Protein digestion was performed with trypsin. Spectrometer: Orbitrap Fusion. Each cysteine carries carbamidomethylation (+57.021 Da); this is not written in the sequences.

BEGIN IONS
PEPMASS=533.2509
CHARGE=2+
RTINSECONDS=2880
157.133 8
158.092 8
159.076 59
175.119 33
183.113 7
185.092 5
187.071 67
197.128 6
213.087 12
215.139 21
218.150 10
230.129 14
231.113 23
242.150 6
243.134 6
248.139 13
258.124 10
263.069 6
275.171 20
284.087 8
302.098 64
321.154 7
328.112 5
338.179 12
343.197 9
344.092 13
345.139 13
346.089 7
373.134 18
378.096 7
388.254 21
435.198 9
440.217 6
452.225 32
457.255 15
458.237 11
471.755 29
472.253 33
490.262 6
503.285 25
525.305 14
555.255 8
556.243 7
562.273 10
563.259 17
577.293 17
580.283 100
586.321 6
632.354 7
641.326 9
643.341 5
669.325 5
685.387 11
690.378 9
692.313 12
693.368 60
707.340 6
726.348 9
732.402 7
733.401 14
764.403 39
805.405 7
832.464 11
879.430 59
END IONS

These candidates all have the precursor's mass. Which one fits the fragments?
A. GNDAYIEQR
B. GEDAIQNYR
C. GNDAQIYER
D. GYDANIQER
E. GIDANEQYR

B = GEDAIQNYR. How many b and y ions match? 1 for A, 11 for B, 1 for C, 1 for D and 2 for E.

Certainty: 99%
Interpreted peaks: 158.092 = y1-NH3, 159.076 = a2, 175.119 = y1, 187.071 = b2, 242.150 = internal IQ, 284.087 = b3-H2O, 302.098 = b3, 321.154 = y2-NH3, 338.179 = y2, 345.139 = a4, 373.134 = b4, 435.198 = y3-NH3, 440.217 = y7(2+), 452.225 = y3, 562.273 = y4-H2O, 563.259 = y4-NH3, 580.283 = y4, 693.368 = y5, 764.403 = y6, 879.430 = y7
Probably mixed in: M(+15.99)DDLSVTDR (2+), giving 263.069 = b2, 378.096 = b3, 490.262 = y4, 577.293 = y5, 690.378 = y6, 805.405 = y7